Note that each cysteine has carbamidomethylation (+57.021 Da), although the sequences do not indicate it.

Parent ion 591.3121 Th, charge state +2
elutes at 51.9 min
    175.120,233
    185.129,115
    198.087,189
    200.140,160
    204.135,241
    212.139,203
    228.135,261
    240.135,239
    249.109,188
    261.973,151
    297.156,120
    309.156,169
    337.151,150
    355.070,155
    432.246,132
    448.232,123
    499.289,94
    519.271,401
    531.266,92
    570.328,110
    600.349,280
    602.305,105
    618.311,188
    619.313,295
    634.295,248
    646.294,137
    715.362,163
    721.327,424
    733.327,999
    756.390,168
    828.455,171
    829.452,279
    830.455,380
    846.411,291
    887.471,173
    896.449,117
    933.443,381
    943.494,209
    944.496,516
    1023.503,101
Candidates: {"[+26.0157]-VNGGPLGEGLDK": 0.40}
Precursor neutral mass: 1180.610 Da
Fragment annotation:
240.14	b2
212.14	a2
618.31	y6
828.46	y8
337.15	b4-17
432.25	y4
297.16	b3

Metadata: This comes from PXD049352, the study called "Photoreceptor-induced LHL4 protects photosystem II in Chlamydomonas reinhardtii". Sample origin: Chlamydomonas reinhardtii. Protein digestion was performed with trypsin. Acquired on Orbitrap Exploris 480.